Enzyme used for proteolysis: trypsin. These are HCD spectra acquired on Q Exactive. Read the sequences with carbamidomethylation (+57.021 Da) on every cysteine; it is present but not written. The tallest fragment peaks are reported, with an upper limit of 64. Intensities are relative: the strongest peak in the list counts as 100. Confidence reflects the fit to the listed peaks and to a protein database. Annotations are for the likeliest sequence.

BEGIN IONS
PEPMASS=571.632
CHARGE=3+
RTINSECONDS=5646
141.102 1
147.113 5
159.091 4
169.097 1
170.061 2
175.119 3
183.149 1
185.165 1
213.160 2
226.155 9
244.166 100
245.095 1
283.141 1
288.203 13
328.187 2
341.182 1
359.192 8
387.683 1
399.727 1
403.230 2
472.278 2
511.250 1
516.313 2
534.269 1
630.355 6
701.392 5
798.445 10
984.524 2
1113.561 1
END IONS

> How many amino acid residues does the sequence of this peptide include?
14 amino acid residues.

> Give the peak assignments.
159.091: imm. W, 175.119: y1, 183.149: a2, 283.141: internal PAN, 288.203: y2, 399.727: y7++, 403.230: y3, 511.250: internal PANLD, 516.313: y4, 630.355: y5, 701.392: y6, 798.445: y7, 984.524: y8, 1113.561: y9

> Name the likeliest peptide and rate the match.
LPM[+15.9949]NKEWPANLDLR
Posterior probability: 99%

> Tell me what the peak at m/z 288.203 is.
What appears at m/z 288.203 is y2, namely the last 2 residues (LR), charge 1+.

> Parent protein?
Carbamoyl-phosphate synthase [ammonia], mitochondrial (Cps1, P07756), residues 827 to 840.

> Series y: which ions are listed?
y1, y2, y3, y4, y5, y6, y7, y8 and y9.